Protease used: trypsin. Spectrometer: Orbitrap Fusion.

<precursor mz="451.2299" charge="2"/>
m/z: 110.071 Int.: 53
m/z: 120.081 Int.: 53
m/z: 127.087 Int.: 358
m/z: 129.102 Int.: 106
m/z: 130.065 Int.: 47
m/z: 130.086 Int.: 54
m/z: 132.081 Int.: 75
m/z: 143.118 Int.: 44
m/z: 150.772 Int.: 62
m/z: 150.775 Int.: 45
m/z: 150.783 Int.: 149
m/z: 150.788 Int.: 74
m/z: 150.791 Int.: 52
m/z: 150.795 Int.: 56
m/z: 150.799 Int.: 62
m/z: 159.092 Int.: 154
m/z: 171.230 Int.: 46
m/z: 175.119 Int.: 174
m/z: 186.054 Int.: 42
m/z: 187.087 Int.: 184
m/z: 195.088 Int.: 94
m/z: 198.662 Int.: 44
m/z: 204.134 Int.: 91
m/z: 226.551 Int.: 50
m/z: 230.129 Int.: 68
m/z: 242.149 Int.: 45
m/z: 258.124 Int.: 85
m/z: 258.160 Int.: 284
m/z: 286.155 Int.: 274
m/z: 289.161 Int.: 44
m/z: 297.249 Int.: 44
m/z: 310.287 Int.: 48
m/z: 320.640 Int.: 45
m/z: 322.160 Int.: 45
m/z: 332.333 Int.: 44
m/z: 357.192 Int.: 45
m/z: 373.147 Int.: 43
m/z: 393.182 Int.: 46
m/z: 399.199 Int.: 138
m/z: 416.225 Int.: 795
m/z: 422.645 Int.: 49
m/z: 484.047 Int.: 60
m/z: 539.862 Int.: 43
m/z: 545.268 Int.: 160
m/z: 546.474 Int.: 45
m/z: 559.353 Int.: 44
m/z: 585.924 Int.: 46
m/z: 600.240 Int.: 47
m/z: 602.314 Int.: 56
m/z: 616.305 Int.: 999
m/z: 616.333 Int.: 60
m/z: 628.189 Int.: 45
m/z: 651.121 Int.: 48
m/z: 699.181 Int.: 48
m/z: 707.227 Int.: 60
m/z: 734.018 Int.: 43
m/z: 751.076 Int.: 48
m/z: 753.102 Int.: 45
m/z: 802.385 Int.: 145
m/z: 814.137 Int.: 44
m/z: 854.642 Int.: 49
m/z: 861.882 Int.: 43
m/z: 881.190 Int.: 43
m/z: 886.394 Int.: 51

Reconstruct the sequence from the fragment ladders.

With a charge of 2+, the precursor at m/z 451.2299 amounts to 900.445 Da as a neutral molecule.

y series read C-terminus first; origin at water plus a proton (19.018):
y1 175.119: +156.101 = R
y(n) 416.225: +241.106 = a gap, not read here
y(n) 545.268: +129.043 = E
y(n) 616.305: +71.037 = A
y(n) 802.385: +186.080 = W
Step from the last y ion to MH+: 99.07 = V

b series from the N-terminal end, starting value H+ (1.007):
b2 286.155: +285.148 = a gap consistent with E + R, or V + W
b3 357.192: +71.037 = A

What the steps support is VWAE[241.106 Da]R; they leave the rest open.

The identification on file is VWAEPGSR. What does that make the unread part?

- PGS: calculated 241.106, observed 241.106
Total: 900.445 Da calculated, 900.445 Da from the precursor.

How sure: 99%
Annotation: 616.31 = y6+; 416.23 = y4+; 258.16 = a2+; 286.16 = b2+; 175.12 = y1+; 545.27 = y5+; 159.09 = immonium W; 802.39 = y7+; 399.20 = y4-NH3+; 258.12 = int WA; 230.13 = int WA-CO; 393.18 = y7-NH3++; 357.19 = b3+